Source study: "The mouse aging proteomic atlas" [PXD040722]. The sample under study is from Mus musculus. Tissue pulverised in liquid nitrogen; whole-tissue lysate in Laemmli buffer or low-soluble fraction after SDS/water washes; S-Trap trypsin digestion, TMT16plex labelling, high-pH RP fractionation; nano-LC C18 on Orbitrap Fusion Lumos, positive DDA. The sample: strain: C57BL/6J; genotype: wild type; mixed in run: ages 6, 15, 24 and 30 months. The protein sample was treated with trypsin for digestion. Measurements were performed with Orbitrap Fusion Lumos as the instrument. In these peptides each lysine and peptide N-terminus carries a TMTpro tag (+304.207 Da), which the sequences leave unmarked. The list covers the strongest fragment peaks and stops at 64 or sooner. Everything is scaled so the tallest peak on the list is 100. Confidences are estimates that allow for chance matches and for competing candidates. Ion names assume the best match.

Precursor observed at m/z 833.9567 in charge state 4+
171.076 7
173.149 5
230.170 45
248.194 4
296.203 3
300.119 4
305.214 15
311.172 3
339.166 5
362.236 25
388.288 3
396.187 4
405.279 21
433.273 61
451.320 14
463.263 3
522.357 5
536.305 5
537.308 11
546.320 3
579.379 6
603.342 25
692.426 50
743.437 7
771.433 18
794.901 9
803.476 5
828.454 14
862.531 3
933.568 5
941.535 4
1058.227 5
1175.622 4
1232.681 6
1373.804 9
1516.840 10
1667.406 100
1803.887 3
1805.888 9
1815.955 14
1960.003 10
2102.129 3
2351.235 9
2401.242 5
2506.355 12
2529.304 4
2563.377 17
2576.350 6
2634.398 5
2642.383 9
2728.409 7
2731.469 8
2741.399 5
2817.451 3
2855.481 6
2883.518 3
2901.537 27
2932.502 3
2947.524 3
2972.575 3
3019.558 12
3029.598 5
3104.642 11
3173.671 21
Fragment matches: 451.320 is y1; 522.357 is y2; 579.379 is y3; 692.426 is y4; 862.531 is y6; 933.568 is y7; 1232.681 is y10; 1516.840 is y13; 1815.955 is y16; 1960.003 is y18; 362.236 is b1; 433.273 is b2; 546.320 is b3; 603.342 is b4; 771.433 is b6; 828.454 is b7; 1373.804 is b9; 2883.518 is y25-NH3; 405.279 is a2; 743.437 is a6; 171.076 is int P(+15.99)G; 300.119 is int P(+15.99)GE; 339.166 is int AP(+15.99)GP; 396.187 is int P(+15.99)GPAG; 305.214 is intact tag
ID: GAP(+15.99)GPAGP(+15.99)KGSP(+15.99)GEAGRP(+15.99)GEAGLP(+15.99)GAK (fair)